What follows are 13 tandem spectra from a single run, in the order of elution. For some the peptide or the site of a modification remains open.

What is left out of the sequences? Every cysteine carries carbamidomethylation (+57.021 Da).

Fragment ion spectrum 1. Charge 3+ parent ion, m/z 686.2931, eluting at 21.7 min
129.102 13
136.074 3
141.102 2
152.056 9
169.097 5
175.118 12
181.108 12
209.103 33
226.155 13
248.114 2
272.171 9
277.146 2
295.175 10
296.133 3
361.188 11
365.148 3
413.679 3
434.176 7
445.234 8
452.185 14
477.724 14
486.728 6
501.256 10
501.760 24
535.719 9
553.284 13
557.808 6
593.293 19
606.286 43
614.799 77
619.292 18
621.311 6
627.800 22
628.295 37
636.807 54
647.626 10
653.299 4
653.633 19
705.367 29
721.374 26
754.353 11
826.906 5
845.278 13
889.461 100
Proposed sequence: HASSS[Phospho]PES[Phospho]PKPAPAPGSHR (confidence 70%) / HASS[Phospho]SPES[Phospho]PKPAPAPGSHR (confidence 15%) / other (confidence 15%)
The fragments leave the site open.
Measured neutral mass: 2055.857 Da
Peak annotations under the best match:
129.102 13 ?
136.074 3 ?
141.102 2 int(PA-CO)
152.056 9 ?
169.097 5 int(PA)
175.118 12 y(1)
181.108 12 a(2)
209.103 33 b(2)
226.155 13 int(PK)
248.114 2 ?
272.171 9 ?
277.146 2 y(5) 2+
295.175 10 ?
296.133 3 b(3)
361.188 11 y(7) 2+
365.148 3 ?
413.679 3 ?
434.176 7 ?
445.234 8 y(9) 2+
452.185 14 b(5)-H3PO4
477.724 14 ?
486.728 6 ?
501.256 10 ?
501.760 24 ?
535.719 9 b(10)-H3PO4 2+
553.284 13 y(5)
557.808 6 y(11) 2+
593.293 19 ?
606.286 43 ?
614.799 77 ?
619.292 18 ?
621.311 6 ?
627.800 22 ?
628.295 37 ?
636.807 54 ?
647.626 10 ?
653.299 4 ?
653.633 19 p-H3PO4 3+
705.367 29 y(14)-H3PO4 2+
721.374 26 y(7)
754.353 11 y(14) 2+
826.906 5 ?
845.278 13 b(8)-H3PO4
889.461 100 y(9)

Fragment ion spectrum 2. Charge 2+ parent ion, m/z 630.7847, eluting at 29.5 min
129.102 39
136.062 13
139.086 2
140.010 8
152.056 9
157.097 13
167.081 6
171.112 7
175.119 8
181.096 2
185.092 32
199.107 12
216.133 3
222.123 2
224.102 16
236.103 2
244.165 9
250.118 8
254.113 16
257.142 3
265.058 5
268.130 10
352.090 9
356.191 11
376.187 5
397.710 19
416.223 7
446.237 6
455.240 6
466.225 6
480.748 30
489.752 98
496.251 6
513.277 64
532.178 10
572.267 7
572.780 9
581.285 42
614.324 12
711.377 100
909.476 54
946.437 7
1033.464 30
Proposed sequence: SPS[Phospho]PTPTPGPSR (confidence 95%)
Molecular formula: C50H82N15O21P
Measured neutral mass: 1259.555 Da
Peak annotations:
129.102 39 ?
136.062 13 ?
139.086 2 ?
140.010 8 ?
152.056 9 ?
157.097 13 a(2)
167.081 6 b(2)-H2O
171.112 7 int(PT-CO)
175.119 8 y(1)
181.096 2 int(PT-H2O)
185.092 32 b(2)
199.107 12 int(PT)
216.133 3 ?
222.123 2 ?
224.102 16 ?
236.103 2 ?
244.165 9 ?
250.118 8 ?
254.113 16 b(3)-H3PO4
257.142 3 ?
265.058 5 int(PS[Phospho])
268.130 10 ?
352.090 9 b(3)
356.191 11 y(7) 2+
376.187 5 ?
397.710 19 y(8)-H2O 2+
416.223 7 y(4)
446.237 6 y(9)-H2O 2+
455.240 6 y(9) 2+
466.225 6 ?
480.748 30 ?
489.752 98 y(10)-H3PO4 2+
496.251 6 y(5)-NH3
513.277 64 y(5)
532.178 10 b(5)-H2O
572.267 7 ?
572.780 9 ?
581.285 42 ?
614.324 12 y(6)
711.377 100 y(7)
909.476 54 y(9)
946.437 7 ?
1033.464 30 ?

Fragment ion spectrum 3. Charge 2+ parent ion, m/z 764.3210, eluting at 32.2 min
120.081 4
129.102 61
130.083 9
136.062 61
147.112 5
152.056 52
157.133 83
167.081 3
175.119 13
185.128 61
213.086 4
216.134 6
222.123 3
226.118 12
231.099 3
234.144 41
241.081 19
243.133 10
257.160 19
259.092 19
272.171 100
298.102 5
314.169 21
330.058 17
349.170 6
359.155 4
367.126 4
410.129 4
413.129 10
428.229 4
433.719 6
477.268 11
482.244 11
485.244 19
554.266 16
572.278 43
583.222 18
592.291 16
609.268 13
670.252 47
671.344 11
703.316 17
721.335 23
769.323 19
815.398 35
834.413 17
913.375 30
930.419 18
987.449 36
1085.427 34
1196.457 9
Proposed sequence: ALEEGDGSVSGSS[Phospho]PR (confidence 95%) / ALEEGDGSVSGS[Phospho]SPR (confidence 5%)
The fragments leave the site open.
Molecular formula: C57H95N18O29P
Measured neutral mass: 1526.627 Da
Peak annotations under the best match:
120.081 4 ?
129.102 61 ?
130.083 9 ?
136.062 61 ?
147.112 5 ?
152.056 52 ?
157.133 83 a(2)
167.081 3 ?
175.119 13 y(1)
185.128 61 b(2)
213.086 4 ?
216.134 6 ?
222.123 3 ?
226.118 12 ?
231.099 3 int(EE-CO)
234.144 41 ?
241.081 19 int(EE-H2O)
243.133 10 int(LE)
257.160 19 ?
259.092 19 int(EE)
272.171 100 y(2)
298.102 5 ?
314.169 21 b(3)
330.058 17 ?
349.170 6 ?
359.155 4 int(DGSV)
367.126 4 ?
410.129 4 ?
413.129 10 ?
428.229 4 y(4)-H3PO4
433.719 6 ?
477.268 11 ?
482.244 11 ?
485.244 19 y(5)-H3PO4
554.266 16 ?
572.278 43 y(6)-H3PO4
583.222 18 y(5)
592.291 16 ?
609.268 13 ?
670.252 47 y(6)
671.344 11 y(7)-H3PO4
703.316 17 ?
721.335 23 ?
769.323 19 y(7)
815.398 35 y(9)-H3PO4
834.413 17 ?
913.375 30 y(9)
930.419 18 y(10)-H3PO4
987.449 36 y(11)-H3PO4
1085.427 34 y(11)
1196.457 9 y(12)-H2O

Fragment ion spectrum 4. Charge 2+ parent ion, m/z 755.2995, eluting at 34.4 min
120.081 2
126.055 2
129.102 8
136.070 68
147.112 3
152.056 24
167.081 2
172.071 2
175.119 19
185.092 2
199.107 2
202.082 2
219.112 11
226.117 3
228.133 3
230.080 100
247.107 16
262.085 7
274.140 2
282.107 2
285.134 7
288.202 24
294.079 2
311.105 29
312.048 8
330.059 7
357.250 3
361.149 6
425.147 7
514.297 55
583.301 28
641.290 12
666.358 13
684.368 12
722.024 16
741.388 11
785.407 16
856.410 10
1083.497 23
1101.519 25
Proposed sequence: YM[Oxidation]NSDTTS[Phospho]PELR (confidence 80%) / YM[Oxidation]NSDTT[Phospho]SPELR (confidence 10%)
The fragments leave the site open.
Measured neutral mass: 1508.584 Da
Peak annotations under the best match:
120.081 2 ?
126.055 2 ?
129.102 8 ?
136.070 68 ?
147.112 3 ?
152.056 24 ?
167.081 2 ?
172.071 2 ?
175.119 19 y(1)
185.092 2 ?
199.107 2 ?
202.082 2 ?
219.112 11 ?
226.117 3 ?
228.133 3 ?
230.080 100 ?
247.107 16 b(2)-CH4SO
262.085 7 ?
274.140 2 ?
282.107 2 ?
285.134 7 ?
288.202 24 y(2)
294.079 2 ?
311.105 29 b(2)
312.048 8 ?
330.059 7 ?
357.250 3 ?
361.149 6 b(3)-CH4SO
425.147 7 b(3)
514.297 55 y(4)
583.301 28 ?
641.290 12 ?
666.358 13 ?
684.368 12 y(6)-H3PO4
722.024 16 ?
741.388 11 ?
785.407 16 y(7)-H3PO4
856.410 10 ?
1083.497 23 ?
1101.519 25 y(10)-H3PO4

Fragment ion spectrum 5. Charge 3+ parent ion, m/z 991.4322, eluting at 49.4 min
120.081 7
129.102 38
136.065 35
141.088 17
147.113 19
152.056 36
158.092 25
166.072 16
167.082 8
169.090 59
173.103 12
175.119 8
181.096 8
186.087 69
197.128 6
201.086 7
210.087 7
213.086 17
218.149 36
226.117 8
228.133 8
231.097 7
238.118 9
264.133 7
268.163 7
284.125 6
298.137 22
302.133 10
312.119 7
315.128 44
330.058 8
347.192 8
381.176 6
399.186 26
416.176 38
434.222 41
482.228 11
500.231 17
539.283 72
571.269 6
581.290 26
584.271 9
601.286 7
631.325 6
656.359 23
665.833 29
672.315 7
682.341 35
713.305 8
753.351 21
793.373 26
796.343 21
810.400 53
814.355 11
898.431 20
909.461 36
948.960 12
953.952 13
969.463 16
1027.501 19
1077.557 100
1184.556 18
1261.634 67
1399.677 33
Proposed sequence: NAETPAETPTTAEACS[Phospho]PSPAVQTFSEAK (confidence 98%)
Molecular formula: C121H191N32O51PS
Measured neutral mass: 2971.275 Da
Peak annotations:
120.081 7 imm(F)
129.102 38 y(1)-H2O
136.065 35 ?
141.088 17 ?
147.113 19 y(1)
152.056 36 ?
158.092 25 a(2)
166.072 16 ?
167.082 8 ?
169.090 59 ?
173.103 12 ?
175.119 8 ?
181.096 8 ?
186.087 69 b(2)
197.128 6 ?
201.086 7 int(AE)
210.087 7 ?
213.086 17 int(ET-H2O)
218.149 36 y(2)
226.117 8 ?
228.133 8 int(VQ)
231.097 7 int(ET)
238.118 9 ?
264.133 7 ?
268.163 7 int(PAV)
284.125 6 int(AET-H2O)
298.137 22 int(PAE)
302.133 10 int(AET)
312.119 7 ?
315.128 44 b(3)
330.058 8 ?
347.192 8 y(3)
381.176 6 ?
399.186 26 int(AETP)
416.176 38 b(4)
434.222 41 y(4)
482.228 11 ?
500.231 17 int(PTTAE)
539.283 72 y(10) 2+
571.269 6 int(PTTAEA)
581.290 26 y(5)
584.271 9 b(6)
601.286 7 ?
631.325 6 y(12) 2+
656.359 23 ?
665.833 29 y(13)-H3PO4 2+
672.315 7 ?
682.341 35 y(6)
713.305 8 b(7)
753.351 21 ?
793.373 26 y(7)-NH3
796.343 21 b(8)-H2O
810.400 53 y(7)
814.355 11 b(8)
898.431 20 ?
909.461 36 y(8)
948.960 12 ?
953.952 13 ?
969.463 16 ?
1027.501 19 ?
1077.557 100 y(10)
1184.556 18 b(12)
1261.634 67 y(12)
1399.677 33 ?

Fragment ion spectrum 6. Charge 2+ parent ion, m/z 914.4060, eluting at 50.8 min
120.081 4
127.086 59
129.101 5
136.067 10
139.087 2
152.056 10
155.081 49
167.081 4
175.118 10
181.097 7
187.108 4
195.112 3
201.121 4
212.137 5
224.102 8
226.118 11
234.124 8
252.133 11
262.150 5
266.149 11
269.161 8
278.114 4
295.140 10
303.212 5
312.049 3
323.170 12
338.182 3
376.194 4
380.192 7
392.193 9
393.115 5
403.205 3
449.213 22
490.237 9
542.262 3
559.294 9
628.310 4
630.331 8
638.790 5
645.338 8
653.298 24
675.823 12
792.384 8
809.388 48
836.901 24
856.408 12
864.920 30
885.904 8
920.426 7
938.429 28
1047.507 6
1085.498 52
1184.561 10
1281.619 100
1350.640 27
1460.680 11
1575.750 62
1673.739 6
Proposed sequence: GPPQS[Phospho]PVFEGVYNNSR (confidence 99%)
Molecular formula: C77H115N22O28P
Measured neutral mass: 1826.797 Da
Peak annotations:
120.081 4 imm(F)
127.086 59 a(2)
129.101 5 ?
136.067 10 ?
139.087 2 ?
152.056 10 ?
155.081 49 b(2)
167.081 4 ?
175.118 10 y(1)
181.097 7 ?
187.108 4 ?
195.112 3 int(PP)
201.121 4 ?
212.137 5 ?
224.102 8 ?
226.118 11 int(PQ)
234.124 8 b(3)-H2O
252.133 11 b(3)
262.150 5 y(2)
266.149 11 ?
269.161 8 ?
278.114 4 int(YN)
295.140 10 ?
303.212 5 ?
312.049 3 ?
323.170 12 int(PPQ)
338.182 3 ?
376.194 4 y(3)
380.192 7 b(4)
392.193 9 ?
393.115 5 int(PQS[Phospho])
403.205 3 ?
449.213 22 b(5)-H3PO4
490.237 9 y(4)
542.262 3 ?
559.294 9 ?
628.310 4 ?
630.331 8 ?
638.790 5 ?
645.338 8 b(7)-H3PO4
653.298 24 y(5)
675.823 12 y(12)-H3PO4 2+
792.384 8 ?
809.388 48 y(7)
836.901 24 y(15)-H3PO4 2+
856.408 12 ?
864.920 30 ?
885.904 8 ?
920.426 7 y(8)-H2O
938.429 28 y(8)
1047.507 6 ?
1085.498 52 y(9)
1184.561 10 y(10)
1281.619 100 y(11)
1350.640 27 y(12)-H3PO4
1460.680 11 ?
1575.750 62 y(14)-H3PO4
1673.739 6 y(14)

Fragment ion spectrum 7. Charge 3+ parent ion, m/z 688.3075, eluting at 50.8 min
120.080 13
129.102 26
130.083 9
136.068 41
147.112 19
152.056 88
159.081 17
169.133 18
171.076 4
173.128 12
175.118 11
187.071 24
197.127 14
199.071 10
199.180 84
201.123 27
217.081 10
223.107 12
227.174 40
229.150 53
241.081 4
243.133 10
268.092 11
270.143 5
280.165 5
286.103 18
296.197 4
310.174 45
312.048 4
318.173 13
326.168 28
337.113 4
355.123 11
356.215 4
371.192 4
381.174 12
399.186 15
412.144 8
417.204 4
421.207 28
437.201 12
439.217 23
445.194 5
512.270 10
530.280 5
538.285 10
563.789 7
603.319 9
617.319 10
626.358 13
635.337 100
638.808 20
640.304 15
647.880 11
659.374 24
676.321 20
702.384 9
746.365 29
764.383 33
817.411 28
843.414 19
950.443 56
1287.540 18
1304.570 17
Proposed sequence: LLESSLS[Phospho]SSEGEEPVEYK (confidence 40%) / LLESSLSS[Phospho]SEGEEPVEYK (confidence 30%) / LLESSLSSS[Phospho]EGEEPVEYK (confidence 20%)
The fragments leave the site open.
Measured neutral mass: 2061.901 Da
Peak annotations under the best match:
120.080 13 ?
129.102 26 y(1)-H2O
130.083 9 ?
136.068 41 ?
147.112 19 y(1)
152.056 88 ?
159.081 17 ?
169.133 18 int(PV-CO)
171.076 4 ?
173.128 12 int(SL-CO)
175.118 11 ?
187.071 24 int(EG)
197.127 14 int(PV)
199.071 10 int(ES-H2O)
199.180 84 a(2)
201.123 27 int(SL)
217.081 10 int(ES)
223.107 12 ?
227.174 40 b(2)
229.150 53 ?
241.081 4 ?
243.133 10 int(LE)
268.092 11 ?
270.143 5 ?
280.165 5 ?
286.103 18 ?
296.197 4 ?
310.174 45 y(2)
312.048 4 ?
318.173 13 y(5) 2+
326.168 28 int(EPV)
337.113 4 ?
355.123 11 ?
356.215 4 b(3)
371.192 4 ?
381.174 12 ?
399.186 15 ?
412.144 8 ?
417.204 4 ?
421.207 28 y(3)-H2O
437.201 12 ?
439.217 23 y(3)
445.194 5 ?
512.270 10 b(5)-H2O
530.280 5 b(5)
538.285 10 y(4)
563.789 7 ?
603.319 9 ?
617.319 10 ?
626.358 13 ?
635.337 100 y(5)
638.808 20 ?
640.304 15 ?
647.880 11 ?
659.374 24 ?
676.321 20 ?
702.384 9 ?
746.365 29 y(6)-H2O
764.383 33 y(6)
817.411 28 ?
843.414 19 ?
950.443 56 y(8)
1287.540 18 ?
1304.570 17 ?

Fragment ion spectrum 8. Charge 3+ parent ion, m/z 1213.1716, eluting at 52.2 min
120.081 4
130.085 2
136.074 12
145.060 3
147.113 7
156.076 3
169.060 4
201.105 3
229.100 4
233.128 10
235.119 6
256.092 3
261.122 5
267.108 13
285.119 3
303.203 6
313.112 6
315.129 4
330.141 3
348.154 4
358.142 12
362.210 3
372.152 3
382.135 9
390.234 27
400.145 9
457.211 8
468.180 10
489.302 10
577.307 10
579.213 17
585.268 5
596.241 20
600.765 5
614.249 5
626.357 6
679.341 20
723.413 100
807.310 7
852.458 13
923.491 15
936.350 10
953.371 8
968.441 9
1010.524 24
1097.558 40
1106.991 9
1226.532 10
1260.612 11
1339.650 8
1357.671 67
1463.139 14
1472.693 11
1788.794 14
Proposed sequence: QGSGSS[Phospho]QPMEVQEGYGFGSGDDPYSSAEPHVSGVK (confidence 90%) / QGSGS[Phospho]SQPMEVQEGYGFGSGDDPYSSAEPHVSGVK (confidence 5%)
The fragments leave the site open.
Molecular formula: C150H222N41O61PS
Measured neutral mass: 3636.493 Da
Peak annotations under the best match:
120.081 4 imm(F)
130.085 2 y(1)-NH3
136.074 12 imm(Y)
145.060 3 int(GS)
147.113 7 y(1)
156.076 3 ?
169.060 4 b(2)-NH3
201.105 3 int(PM-CO)
229.100 4 int(PM)
233.128 10 int(PY-CO)
235.119 6 int(PH)
256.092 3 b(3)-NH3
261.122 5 int(PY)
267.108 13 ?
285.119 3 ?
303.203 6 y(3)
313.112 6 b(4)-NH3
315.129 4 int(QEG)
330.141 3 b(4)
348.154 4 int(PYS)
358.142 12 int(PME)
362.210 3 y(7) 2+
372.152 3 ?
382.135 9 ?
390.234 27 y(4)
400.145 9 b(5)-NH3
457.211 8 int(PMEV)
468.180 10 ?
489.302 10 y(5)
577.307 10 int(PHVSGV)
579.213 17 ?
585.268 5 int(PMEVQ)
596.241 20 ?
600.765 5 ?
614.249 5 b(7)-H3PO4
626.357 6 y(6)
679.341 20 y(13) 2+
723.413 100 y(7)
807.310 7 ?
852.458 13 y(8)
923.491 15 y(9)
936.350 10 ?
953.371 8 ?
968.441 9 y(19) 2+
1010.524 24 y(10)
1097.558 40 y(11)
1106.991 9 y(22) 2+
1226.532 10 y(24)-H2O 2+
1260.612 11 y(12)
1339.650 8 y(13)-H2O
1357.671 67 y(13)
1463.139 14 ?
1472.693 11 y(14)
1788.794 14 y(18)

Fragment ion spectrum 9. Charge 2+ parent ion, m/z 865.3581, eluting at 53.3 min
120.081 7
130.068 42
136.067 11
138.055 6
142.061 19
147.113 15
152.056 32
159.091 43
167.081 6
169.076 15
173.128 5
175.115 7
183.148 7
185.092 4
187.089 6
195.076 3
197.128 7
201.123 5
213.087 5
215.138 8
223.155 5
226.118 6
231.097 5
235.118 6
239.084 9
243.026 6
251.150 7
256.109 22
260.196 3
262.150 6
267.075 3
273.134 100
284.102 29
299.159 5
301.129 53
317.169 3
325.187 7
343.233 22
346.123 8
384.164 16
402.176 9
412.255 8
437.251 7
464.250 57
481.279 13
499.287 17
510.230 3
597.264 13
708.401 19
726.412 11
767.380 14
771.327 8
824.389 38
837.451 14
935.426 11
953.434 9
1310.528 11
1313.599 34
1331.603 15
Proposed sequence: NWTEDMEGGISS[Phospho]PVK (confidence 98%)
Molecular formula: C70H109N18O29PS
Measured neutral mass: 1728.702 Da
Peak annotations:
120.081 7 ?
130.068 42 ?
136.067 11 ?
138.055 6 ?
142.061 19 ?
147.113 15 y(1)
152.056 32 ?
159.091 43 imm(W)
167.081 6 ?
169.076 15 ?
173.128 5 int(IS-CO)
175.115 7 ?
183.148 7 ?
185.092 4 ?
187.089 6 ?
195.076 3 ?
197.128 7 int(PV)
201.123 5 int(IS)
213.087 5 int(TE-H2O)
215.138 8 ?
223.155 5 ?
226.118 6 ?
231.097 5 int(TE)
235.118 6 ?
239.084 9 ?
243.026 6 ?
251.150 7 ?
256.109 22 ?
260.196 3 ?
262.150 6 ?
267.075 3 ?
273.134 100 a(2)
284.102 29 b(2)-NH3
299.159 5 ?
301.129 53 b(2)
317.169 3 ?
325.187 7 ?
343.233 22 y(3)
346.123 8 int(TED)
384.164 16 b(3)-H2O
402.176 9 b(3)
412.255 8 y(4)-H3PO4
437.251 7 ?
464.250 57 ?
481.279 13 ?
499.287 17 y(5)-H3PO4
510.230 3 y(4)
597.264 13 y(5)
708.401 19 ?
726.412 11 y(8)-H3PO4
767.380 14 ?
771.327 8 ?
824.389 38 y(8)
837.451 14 ?
935.426 11 y(9)-H2O
953.434 9 y(9)
1310.528 11 y(12)-H2O
1313.599 34 ?
1331.603 15 y(13)-H3PO4

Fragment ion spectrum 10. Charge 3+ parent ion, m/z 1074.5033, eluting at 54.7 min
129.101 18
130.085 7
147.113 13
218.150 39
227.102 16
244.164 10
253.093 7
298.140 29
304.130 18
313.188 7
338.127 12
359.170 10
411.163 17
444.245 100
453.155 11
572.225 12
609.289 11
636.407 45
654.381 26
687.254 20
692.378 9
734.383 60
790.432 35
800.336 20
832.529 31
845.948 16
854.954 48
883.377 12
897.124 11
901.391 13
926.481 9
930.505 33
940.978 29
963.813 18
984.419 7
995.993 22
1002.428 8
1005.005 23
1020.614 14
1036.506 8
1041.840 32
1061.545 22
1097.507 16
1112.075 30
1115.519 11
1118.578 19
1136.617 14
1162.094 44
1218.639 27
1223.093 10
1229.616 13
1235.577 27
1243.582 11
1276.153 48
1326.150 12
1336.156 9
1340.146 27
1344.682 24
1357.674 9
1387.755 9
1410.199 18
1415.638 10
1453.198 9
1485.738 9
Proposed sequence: S[Phospho]FSMHDLTTIQGDEPVGQRPYQPLPEAK (confidence 75%) / SFS[Phospho]MHDLTTIQGDEPVGQRPYQPLPEAK (confidence 20%)
The fragments leave the site open.
Measured neutral mass: 3220.488 Da
Peak annotations under the best match:
129.101 18 y(1)-H2O
130.085 7 y(1)-NH3
147.113 13 y(1)
218.150 39 y(2)
227.102 16 int(EP)
244.164 10 ?
253.093 7 int(HD)
298.140 29 int(PEA)
304.130 18 b(3)-H3PO4
313.188 7 ?
338.127 12 ?
359.170 10 ?
411.163 17 ?
444.245 100 y(4)
453.155 11 ?
572.225 12 b(5)-H3PO4
609.289 11 ?
636.407 45 ?
654.381 26 y(6)
687.254 20 b(6)-H3PO4
692.378 9 y(12) 2+
734.383 60 ?
790.432 35 y(14) 2+
800.336 20 b(7)-H3PO4
832.529 31 ?
845.948 16 y(15)-H2O 2+
854.954 48 y(15) 2+
883.377 12 ?
897.124 11 ?
901.391 13 b(8)-H3PO4
926.481 9 ?
930.505 33 ?
940.978 29 y(17) 2+
963.813 18 ?
984.419 7 ?
995.993 22 y(18)-H2O 2+
1002.428 8 b(9)-H3PO4
1005.005 23 y(18) 2+
1020.614 14 ?
1036.506 8 ?
1041.840 32 p-H3PO4 3+
1061.545 22 y(19) 2+
1097.507 16 ?
1112.075 30 y(20) 2+
1115.519 11 b(10)-H3PO4
1118.578 19 ?
1136.617 14 ?
1162.094 44 ?
1218.639 27 ?
1223.093 10 ?
1229.616 13 ?
1235.577 27 b(22)-H3PO4 2+
1243.582 11 b(11)-H3PO4
1276.153 48 ?
1326.150 12 ?
1336.156 9 ?
1340.146 27 ?
1344.682 24 ?
1357.674 9 ?
1387.755 9 ?
1410.199 18 ?
1415.638 10 ?
1453.198 9 ?
1485.738 9 ?

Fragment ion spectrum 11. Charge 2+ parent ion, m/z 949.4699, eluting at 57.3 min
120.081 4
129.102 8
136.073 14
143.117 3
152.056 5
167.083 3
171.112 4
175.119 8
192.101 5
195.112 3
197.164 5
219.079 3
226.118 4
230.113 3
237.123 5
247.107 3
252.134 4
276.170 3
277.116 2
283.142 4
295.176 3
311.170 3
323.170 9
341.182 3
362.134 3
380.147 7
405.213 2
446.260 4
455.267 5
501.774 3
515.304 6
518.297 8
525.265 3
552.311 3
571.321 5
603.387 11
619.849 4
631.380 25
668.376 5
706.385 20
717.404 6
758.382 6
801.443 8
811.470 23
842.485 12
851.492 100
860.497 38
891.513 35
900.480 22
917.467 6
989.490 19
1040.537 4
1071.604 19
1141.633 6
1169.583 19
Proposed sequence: KFELLPT[Phospho]PPLS[Phospho]PSRR (confidence 95%)
Molecular formula: C80H134N22O27P2
Measured neutral mass: 1896.925 Da
Peak annotations:
120.081 4 imm(F)
129.102 8 ?
136.073 14 ?
143.117 3 ?
152.056 5 ?
167.083 3 ?
171.112 4 ?
175.119 8 y(1)
192.101 5 ?
195.112 3 ?
197.164 5 ?
219.079 3 ?
226.118 4 ?
230.113 3 ?
237.123 5 ?
247.107 3 ?
252.134 4 ?
276.170 3 b(2)
277.116 2 ?
283.142 4 ?
295.176 3 ?
311.170 3 ?
323.170 9 ?
341.182 3 ?
362.134 3 ?
380.147 7 ?
405.213 2 b(3)
446.260 4 y(8)-H3PO4 2+
455.267 5 ?
501.774 3 ?
515.304 6 y(4)
518.297 8 b(4)
525.265 3 ?
552.311 3 ?
571.321 5 ?
603.387 11 a(5)
619.849 4 ?
631.380 25 b(5)
668.376 5 ?
706.385 20 ?
717.404 6 ?
758.382 6 ?
801.443 8 ?
811.470 23 b(7)-H3PO4
842.485 12 ?
851.492 100 ?
860.497 38 ?
891.513 35 y(8)-H3PO4
900.480 22 p-H3PO4 2+
917.467 6 ?
989.490 19 y(8)
1040.537 4 ?
1071.604 19 ?
1141.633 6 ?
1169.583 19 y(10)-H3PO4

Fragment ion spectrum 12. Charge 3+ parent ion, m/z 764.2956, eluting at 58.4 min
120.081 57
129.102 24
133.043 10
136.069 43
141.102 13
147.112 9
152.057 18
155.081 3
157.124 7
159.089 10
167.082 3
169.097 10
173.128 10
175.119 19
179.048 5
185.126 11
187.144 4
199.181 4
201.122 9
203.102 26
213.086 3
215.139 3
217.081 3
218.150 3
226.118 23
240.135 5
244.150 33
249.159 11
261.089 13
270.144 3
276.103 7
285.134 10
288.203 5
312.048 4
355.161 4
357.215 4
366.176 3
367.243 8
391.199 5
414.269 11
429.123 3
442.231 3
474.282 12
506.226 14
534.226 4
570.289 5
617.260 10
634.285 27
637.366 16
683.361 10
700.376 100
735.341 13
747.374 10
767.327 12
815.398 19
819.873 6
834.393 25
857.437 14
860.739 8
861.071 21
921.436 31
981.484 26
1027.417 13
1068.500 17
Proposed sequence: S[Phospho]VASNQS[Phospho]EMEFSSLQDM[Oxidation]PK (confidence 55%) / S[Phospho]VAS[Phospho]NQSEMEFSSLQDM[Oxidation]PK (confidence 40%)
The fragments leave the site open.
Measured neutral mass: 2289.865 Da
Peak annotations under the best match:
120.081 57 imm(F)
129.102 24 y(1)-H2O
133.043 10 ?
136.069 43 ?
141.102 13 ?
147.112 9 y(1)
152.057 18 ?
155.081 3 ?
157.124 7 ?
159.089 10 ?
167.082 3 ?
169.097 10 b(2)-H3PO4
173.128 10 ?
175.119 19 ?
179.048 5 ?
185.126 11 ?
187.144 4 ?
199.181 4 ?
201.122 9 ?
203.102 26 ?
213.086 3 ?
215.139 3 ?
217.081 3 ?
218.150 3 ?
226.118 23 ?
240.135 5 b(3)-H3PO4
244.150 33 ?
249.159 11 ?
261.089 13 ?
270.144 3 ?
276.103 7 ?
285.134 10 ?
288.203 5 ?
312.048 4 ?
355.161 4 ?
357.215 4 ?
366.176 3 ?
367.243 8 ?
391.199 5 y(3)
414.269 11 ?
429.123 3 ?
442.231 3 y(4)-CH4SO
474.282 12 ?
506.226 14 y(4)
534.226 4 ?
570.289 5 y(5)-CH4SO
617.260 10 y(5)-NH3
634.285 27 y(5)
637.366 16 ?
683.361 10 ?
700.376 100 ?
735.341 13 ?
747.374 10 y(6)
767.327 12 ?
815.398 19 ?
819.873 6 ?
834.393 25 y(7)
857.437 14 y(8)-CH4SO
860.739 8 ?
861.071 21 ?
921.436 31 y(8)
981.484 26 ?
1027.417 13 ?
1068.500 17 y(9)

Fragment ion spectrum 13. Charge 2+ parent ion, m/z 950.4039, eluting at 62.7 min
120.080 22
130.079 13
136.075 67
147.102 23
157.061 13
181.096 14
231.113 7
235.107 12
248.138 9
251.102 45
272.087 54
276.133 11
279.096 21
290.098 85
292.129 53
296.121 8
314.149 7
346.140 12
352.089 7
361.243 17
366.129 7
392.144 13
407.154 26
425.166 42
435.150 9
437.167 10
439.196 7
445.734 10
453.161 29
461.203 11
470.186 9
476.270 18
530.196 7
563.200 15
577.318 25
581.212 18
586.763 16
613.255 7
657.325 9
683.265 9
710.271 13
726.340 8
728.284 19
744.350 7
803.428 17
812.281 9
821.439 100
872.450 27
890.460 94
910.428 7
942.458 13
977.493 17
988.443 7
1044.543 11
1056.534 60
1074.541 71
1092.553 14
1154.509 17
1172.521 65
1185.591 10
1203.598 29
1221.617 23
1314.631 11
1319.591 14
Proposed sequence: SSDYQFPSS[Phospho]PFTDTLK (confidence 99%)
Molecular formula: C82H119N18O32P
Measured neutral mass: 1898.793 Da
Peak annotations:
120.080 22 imm(F)
130.079 13 ?
136.075 67 imm(Y)
147.102 23 ?
157.061 13 b(2)-H2O
181.096 14 ?
231.113 7 ?
235.107 12 ?
248.138 9 int(QF-CO)
251.102 45 int(DY-CO)
272.087 54 b(3)-H2O
276.133 11 int(QF)
279.096 21 int(DY)
290.098 85 b(3)
292.129 53 int(YQ)
296.121 8 ?
314.149 7 ?
346.140 12 ?
352.089 7 int(PSS[Phospho])
361.243 17 y(3)
366.129 7 int(SDY)
392.144 13 ?
407.154 26 int(DYQ)
425.166 42 a(4)
435.150 9 b(4)-H2O
437.167 10 ?
439.196 7 int(YQF)
445.734 10 y(8)-H3PO4 2+
453.161 29 b(4)
461.203 11 int(PFTD)
470.186 9 ?
476.270 18 y(4)
530.196 7 ?
563.200 15 ?
577.318 25 y(5)
581.212 18 ?
586.763 16 y(10) 2+
613.255 7 ?
657.325 9 ?
683.265 9 ?
710.271 13 b(6)-H2O
726.340 8 ?
728.284 19 b(6)
744.350 7 ?
803.428 17 y(7)-H2O
812.281 9 ?
821.439 100 y(7)
872.450 27 ?
890.460 94 y(8)-H3PO4
910.428 7 ?
942.458 13 ?
977.493 17 y(9)-H3PO4
988.443 7 y(8)
1044.543 11 ?
1056.534 60 ?
1074.541 71 y(10)-H3PO4
1092.553 14 ?
1154.509 17 y(10)-H2O
1172.521 65 y(10)
1185.591 10 ?
1203.598 29 ?
1221.617 23 y(11)-H3PO4
1314.631 11 ?
1319.591 14 y(11)

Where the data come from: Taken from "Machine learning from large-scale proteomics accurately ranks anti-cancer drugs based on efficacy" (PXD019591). In terms of species, the sample is from Homo sapiens. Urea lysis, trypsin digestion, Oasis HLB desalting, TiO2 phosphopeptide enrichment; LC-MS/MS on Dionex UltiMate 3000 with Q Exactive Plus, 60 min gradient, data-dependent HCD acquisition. The sample: material: cancer cell line. The digestion used trypsin. The mass spectrometer was Q Exactive Plus.